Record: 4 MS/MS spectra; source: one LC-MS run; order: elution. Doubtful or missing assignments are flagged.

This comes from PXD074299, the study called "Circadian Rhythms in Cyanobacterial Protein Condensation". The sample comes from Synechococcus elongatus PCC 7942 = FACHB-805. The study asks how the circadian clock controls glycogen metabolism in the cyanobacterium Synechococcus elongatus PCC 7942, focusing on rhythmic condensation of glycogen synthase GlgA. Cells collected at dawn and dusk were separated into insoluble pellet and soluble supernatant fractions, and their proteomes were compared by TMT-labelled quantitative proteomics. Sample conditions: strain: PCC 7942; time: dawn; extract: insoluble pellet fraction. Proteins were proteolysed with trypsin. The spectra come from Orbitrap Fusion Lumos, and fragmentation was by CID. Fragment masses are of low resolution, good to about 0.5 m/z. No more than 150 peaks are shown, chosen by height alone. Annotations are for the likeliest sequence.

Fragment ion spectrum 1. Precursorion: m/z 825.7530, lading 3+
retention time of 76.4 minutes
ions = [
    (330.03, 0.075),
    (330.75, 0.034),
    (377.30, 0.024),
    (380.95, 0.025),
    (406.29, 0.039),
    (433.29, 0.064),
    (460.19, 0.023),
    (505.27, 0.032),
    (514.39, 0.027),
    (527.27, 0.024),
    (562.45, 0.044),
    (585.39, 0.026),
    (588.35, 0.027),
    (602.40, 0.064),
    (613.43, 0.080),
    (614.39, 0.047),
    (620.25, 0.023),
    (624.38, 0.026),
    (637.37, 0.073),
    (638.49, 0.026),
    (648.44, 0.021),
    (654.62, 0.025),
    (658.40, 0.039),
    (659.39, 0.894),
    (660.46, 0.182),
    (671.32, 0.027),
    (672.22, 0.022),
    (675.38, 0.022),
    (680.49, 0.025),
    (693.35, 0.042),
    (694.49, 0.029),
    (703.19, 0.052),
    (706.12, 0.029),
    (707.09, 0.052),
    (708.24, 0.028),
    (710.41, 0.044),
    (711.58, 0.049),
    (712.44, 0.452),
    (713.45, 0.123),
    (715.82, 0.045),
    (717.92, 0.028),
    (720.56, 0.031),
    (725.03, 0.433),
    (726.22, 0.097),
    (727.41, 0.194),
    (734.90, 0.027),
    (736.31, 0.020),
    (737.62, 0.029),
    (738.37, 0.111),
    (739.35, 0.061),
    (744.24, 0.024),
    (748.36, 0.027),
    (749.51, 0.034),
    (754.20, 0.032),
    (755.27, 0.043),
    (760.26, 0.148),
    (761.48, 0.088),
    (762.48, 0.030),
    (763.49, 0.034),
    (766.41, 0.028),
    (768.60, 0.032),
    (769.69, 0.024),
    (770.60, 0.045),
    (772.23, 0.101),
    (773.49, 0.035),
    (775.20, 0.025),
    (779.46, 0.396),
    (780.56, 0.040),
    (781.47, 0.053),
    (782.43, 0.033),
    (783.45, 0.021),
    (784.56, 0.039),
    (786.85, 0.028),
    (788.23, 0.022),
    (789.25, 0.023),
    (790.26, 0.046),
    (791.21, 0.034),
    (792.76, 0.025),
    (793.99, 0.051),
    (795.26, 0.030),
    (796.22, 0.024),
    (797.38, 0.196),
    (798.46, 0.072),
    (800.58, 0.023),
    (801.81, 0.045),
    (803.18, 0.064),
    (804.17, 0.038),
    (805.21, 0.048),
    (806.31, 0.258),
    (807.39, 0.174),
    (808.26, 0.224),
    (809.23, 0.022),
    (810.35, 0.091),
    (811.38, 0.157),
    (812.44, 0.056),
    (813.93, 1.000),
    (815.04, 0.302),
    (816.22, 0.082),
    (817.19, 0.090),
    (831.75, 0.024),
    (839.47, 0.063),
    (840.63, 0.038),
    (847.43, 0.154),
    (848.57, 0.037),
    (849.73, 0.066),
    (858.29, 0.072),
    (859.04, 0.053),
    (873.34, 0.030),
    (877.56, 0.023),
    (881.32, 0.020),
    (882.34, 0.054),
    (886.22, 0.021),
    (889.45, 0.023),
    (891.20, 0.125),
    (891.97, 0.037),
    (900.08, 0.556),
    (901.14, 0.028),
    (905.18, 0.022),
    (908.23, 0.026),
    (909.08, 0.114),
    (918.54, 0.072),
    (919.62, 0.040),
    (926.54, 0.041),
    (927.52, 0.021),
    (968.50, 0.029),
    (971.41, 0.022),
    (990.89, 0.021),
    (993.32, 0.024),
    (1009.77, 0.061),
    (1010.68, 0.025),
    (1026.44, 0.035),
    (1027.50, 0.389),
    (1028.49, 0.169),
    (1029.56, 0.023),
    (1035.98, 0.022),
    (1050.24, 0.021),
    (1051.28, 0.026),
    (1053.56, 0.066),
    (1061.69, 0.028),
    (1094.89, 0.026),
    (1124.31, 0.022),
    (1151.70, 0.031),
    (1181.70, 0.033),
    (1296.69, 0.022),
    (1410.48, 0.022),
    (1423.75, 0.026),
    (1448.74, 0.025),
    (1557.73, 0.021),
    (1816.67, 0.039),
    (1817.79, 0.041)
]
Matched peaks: 433.29 = y2 +GK[TMT6plex], 659.39 = y4 +PE, 760.26 = y5 +T, 847.43 = y6 +S, 918.54 = y7 +A, 1448.74 = y12, 725.03 = y12++, 377.30 = b1 +[TMT6plex]-F, 637.37 = b3 +PY, 738.37 = b4 +T, 839.47 = b5 +T, 926.54 = b6 +S, 1027.50 = b7 +T, 1296.69 = b10 +PGN[Deamidated], 1557.73 = b12 +NF, 779.46 = b12++, 909.08 = b15++ +AST, 900.08 = b15-H2O++, 811.38 = a5, 806.31 = b13-H2O++ or b13-NH3++, 810.35 = y14-NH3++ or y14-H2O++, 638.49 = b3 M+1, 660.46 = y4 M+1, 739.35 = b4 M+1, 840.63 = b5 M+1, 848.57 = y6 M+1, 919.62 = y7 M+1, 927.52 = b6 M+1, 1028.49 = b7 M+1
Best hit: [TMT6plex]-FPYTTSTPGN[Deamidated]NFASTPEGK[TMT6plex] [60%] or [TMT6plex]-FPYTTSTPGNN[Deamidated]FASTPEGK[TMT6plex] [40%]
Localization is not certain.

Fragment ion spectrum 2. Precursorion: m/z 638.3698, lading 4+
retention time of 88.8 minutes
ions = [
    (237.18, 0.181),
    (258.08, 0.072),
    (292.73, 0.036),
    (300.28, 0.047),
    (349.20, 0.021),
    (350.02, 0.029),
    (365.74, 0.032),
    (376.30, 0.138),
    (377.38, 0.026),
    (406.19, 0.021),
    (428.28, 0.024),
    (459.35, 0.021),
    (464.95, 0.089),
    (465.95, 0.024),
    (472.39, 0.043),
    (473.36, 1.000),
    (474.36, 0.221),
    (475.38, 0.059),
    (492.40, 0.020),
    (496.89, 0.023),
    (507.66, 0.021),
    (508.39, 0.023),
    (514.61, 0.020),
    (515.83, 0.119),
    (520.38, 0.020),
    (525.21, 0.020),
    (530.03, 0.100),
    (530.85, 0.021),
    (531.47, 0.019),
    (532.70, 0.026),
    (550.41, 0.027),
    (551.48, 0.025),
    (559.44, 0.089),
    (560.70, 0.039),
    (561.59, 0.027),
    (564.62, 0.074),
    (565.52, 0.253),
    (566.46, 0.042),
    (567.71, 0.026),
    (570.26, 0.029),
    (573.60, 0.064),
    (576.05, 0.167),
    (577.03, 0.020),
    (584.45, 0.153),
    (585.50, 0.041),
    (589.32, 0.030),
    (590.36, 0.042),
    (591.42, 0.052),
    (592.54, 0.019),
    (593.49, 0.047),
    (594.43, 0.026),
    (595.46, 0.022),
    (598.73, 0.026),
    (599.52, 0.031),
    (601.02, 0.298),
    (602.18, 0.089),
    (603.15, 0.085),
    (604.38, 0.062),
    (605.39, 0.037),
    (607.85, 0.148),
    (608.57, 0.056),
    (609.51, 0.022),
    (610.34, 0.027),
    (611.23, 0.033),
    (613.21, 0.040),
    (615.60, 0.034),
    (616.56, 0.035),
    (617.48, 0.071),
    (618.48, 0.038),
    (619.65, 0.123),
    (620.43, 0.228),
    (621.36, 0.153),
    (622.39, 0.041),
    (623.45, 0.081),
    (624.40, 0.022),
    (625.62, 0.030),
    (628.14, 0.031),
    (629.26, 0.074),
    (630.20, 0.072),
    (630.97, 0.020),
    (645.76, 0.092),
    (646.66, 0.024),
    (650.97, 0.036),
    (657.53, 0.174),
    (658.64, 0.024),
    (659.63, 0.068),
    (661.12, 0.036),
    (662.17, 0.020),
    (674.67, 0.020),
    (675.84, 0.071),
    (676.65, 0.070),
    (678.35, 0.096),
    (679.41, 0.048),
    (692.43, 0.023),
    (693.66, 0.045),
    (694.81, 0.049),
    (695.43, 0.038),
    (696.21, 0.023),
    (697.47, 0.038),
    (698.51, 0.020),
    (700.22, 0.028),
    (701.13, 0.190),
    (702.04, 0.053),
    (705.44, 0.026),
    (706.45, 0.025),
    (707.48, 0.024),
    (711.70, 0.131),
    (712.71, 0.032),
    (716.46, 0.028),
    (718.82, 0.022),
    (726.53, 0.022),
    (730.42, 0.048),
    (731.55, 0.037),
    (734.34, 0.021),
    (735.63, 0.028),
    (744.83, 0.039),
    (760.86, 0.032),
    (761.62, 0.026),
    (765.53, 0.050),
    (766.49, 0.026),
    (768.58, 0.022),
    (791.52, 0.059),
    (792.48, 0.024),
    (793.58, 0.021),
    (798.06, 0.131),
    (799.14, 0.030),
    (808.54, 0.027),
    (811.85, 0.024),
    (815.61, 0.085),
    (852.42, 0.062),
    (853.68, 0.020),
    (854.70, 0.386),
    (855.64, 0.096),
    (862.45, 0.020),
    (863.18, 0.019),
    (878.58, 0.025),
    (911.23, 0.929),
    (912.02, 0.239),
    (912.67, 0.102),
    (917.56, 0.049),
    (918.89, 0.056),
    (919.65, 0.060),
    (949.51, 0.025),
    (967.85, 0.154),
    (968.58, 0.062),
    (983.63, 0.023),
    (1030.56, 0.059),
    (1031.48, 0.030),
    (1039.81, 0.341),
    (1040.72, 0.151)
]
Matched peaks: -
Best hit: unidentified

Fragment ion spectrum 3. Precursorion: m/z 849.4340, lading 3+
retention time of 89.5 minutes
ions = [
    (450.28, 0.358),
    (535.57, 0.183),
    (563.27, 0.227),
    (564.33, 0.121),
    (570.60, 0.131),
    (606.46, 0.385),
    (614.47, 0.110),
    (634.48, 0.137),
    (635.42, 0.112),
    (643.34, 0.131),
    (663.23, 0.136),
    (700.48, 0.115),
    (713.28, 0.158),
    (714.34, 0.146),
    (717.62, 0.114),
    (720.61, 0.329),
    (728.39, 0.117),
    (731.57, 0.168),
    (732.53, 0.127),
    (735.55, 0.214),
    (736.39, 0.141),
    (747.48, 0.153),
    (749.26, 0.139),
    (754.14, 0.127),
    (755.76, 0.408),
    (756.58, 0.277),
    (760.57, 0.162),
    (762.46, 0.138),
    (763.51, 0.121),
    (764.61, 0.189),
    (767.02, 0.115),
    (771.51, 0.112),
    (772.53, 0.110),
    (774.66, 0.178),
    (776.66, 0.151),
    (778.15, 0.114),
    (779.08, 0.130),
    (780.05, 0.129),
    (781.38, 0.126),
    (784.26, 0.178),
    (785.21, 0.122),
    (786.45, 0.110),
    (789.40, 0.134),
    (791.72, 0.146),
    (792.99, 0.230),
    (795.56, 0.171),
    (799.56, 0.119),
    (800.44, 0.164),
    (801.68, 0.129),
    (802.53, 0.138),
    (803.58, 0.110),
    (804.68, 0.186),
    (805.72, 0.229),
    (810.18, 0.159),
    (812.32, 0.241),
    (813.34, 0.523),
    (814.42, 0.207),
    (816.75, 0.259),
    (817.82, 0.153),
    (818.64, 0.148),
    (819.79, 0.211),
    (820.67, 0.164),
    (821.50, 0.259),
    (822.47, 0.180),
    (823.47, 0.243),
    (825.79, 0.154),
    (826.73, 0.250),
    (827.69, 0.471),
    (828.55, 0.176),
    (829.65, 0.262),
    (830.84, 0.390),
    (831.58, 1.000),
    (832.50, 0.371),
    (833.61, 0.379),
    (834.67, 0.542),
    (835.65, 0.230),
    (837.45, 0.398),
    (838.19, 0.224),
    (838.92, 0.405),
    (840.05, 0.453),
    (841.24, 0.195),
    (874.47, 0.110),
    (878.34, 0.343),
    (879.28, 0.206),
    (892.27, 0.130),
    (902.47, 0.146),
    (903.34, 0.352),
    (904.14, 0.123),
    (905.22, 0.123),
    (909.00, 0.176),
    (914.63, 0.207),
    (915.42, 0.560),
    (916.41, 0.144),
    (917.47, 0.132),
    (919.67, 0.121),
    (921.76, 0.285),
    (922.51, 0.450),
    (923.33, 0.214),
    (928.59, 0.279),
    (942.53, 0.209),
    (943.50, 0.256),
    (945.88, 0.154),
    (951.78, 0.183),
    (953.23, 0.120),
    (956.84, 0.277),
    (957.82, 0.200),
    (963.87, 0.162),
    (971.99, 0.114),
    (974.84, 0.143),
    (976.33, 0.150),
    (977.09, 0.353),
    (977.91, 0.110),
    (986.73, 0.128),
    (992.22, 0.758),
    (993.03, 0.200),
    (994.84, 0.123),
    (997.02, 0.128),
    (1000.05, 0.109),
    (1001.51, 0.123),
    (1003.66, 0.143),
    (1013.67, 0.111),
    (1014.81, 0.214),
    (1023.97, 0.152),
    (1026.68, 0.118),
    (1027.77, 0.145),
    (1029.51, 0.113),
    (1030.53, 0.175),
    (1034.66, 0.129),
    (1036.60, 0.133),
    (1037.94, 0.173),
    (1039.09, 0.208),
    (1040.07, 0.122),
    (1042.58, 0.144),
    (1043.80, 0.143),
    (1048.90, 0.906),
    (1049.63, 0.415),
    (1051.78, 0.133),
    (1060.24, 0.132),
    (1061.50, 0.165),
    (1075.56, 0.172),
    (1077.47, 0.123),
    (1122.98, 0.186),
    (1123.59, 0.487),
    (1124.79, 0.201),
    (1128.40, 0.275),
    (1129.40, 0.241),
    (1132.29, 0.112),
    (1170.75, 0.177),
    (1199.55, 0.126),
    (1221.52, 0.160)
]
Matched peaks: 450.28 = y3 +C[Carbamidomethyl]DR, 563.27 = y4 +L, 762.46 = y6 +QA, 922.51 = y7 +C[Carbamidomethyl], 1221.52 = y10 +DAL, 795.56 = y14++, 606.46 = b10++, 720.61 = b12++ +ID, 755.76 = b13++ +A, 992.22 = b17++, 1048.90 = b18++ +L, 923.33 = y7 M+1
Best hit: [TMT6plex]-AHYLAGNLAAIDALC[Carbamidomethyl]QALC[Carbamidomethyl]DR selected as M+1 [99%]
Modifications: a TMT 6/10/11-plex tag on the N-terminus, carbamidomethylation on C15 and carbamidomethylation on C19

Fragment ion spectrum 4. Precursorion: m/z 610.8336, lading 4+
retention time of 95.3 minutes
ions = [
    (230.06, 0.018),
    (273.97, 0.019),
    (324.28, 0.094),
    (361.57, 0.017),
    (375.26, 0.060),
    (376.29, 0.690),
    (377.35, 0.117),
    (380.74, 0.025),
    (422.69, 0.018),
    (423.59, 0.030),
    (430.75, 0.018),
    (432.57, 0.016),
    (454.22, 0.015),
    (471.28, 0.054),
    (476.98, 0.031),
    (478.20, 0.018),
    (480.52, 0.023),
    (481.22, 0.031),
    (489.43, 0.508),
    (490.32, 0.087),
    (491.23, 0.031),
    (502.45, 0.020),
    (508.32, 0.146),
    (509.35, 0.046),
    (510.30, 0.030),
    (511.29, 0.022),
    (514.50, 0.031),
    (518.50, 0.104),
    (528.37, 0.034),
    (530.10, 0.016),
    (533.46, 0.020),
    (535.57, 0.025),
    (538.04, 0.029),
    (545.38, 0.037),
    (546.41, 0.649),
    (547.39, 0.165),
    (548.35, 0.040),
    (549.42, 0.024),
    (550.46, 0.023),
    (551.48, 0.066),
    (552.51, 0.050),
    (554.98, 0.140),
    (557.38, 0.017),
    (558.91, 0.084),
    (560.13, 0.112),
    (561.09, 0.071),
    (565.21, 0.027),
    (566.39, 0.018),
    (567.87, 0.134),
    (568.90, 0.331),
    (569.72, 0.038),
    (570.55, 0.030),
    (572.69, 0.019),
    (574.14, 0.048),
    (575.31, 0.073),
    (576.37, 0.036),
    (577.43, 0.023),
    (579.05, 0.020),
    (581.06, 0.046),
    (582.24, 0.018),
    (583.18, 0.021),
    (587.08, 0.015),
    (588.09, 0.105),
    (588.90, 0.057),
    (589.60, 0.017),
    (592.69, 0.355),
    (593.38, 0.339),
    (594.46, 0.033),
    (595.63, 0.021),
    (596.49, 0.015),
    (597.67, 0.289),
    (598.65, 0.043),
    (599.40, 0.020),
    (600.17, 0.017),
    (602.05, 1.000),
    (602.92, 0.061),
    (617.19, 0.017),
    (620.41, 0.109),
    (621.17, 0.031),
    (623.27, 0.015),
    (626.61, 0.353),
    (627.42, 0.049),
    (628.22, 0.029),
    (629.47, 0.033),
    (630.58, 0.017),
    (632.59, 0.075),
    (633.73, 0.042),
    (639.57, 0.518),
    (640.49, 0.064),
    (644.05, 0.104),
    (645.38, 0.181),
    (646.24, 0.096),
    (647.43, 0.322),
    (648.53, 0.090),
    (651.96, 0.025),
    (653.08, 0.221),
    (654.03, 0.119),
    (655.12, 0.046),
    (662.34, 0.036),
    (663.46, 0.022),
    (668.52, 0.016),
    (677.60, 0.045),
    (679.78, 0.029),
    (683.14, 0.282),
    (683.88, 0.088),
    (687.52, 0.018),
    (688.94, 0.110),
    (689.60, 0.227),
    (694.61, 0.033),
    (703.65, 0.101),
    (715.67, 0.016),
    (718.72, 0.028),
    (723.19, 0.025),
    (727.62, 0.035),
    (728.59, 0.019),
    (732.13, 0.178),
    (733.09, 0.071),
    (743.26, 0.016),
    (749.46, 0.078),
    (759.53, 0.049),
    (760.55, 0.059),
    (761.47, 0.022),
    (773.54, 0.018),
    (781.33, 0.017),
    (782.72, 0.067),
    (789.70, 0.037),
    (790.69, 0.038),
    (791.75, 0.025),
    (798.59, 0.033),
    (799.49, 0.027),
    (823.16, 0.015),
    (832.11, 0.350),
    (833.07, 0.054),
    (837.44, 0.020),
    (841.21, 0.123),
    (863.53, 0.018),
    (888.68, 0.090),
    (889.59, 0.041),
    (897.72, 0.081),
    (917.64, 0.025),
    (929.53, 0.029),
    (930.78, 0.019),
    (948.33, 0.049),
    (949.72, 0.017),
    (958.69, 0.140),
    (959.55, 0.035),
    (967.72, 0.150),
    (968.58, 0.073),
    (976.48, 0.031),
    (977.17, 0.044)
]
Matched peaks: 376.29 = y1 +K[TMT6plex], 489.43 = y2 +L, 546.41 = y3 +G, 647.43 = y4 +T, 324.28 = y4++, 760.55 = y5 +L, 567.87 = y8++ +FQV, 653.08 = y10++ +GL, 703.65 = y11++ +T, 732.13 = y12++ +G, 508.32 = b2 +[TMT6plex]-DY, 662.34 = b4 +PG, 749.46 = b5 +S, 568.90 = b9++, 841.21 = b14++, 897.72 = b15++ +L, 629.47 = y4-H2O, 644.05 = y10-H2O++, 832.11 = b14-H2O++, 888.68 = b15-H2O++, 377.35 = y1 M+1, 509.35 = b2 M+1, 547.39 = y3 M+1, 630.58 = y4-H2O M+1, 648.53 = y4 M+1, 761.47 = y5 M+1
Best hit: [TMT6plex]-DYPGSNN[Deamidated]GTGLFQVLTGLK[TMT6plex] [75%] or [TMT6plex]-DYPGSN[Deamidated]NGTGLFQVLTGLK[TMT6plex] [15%]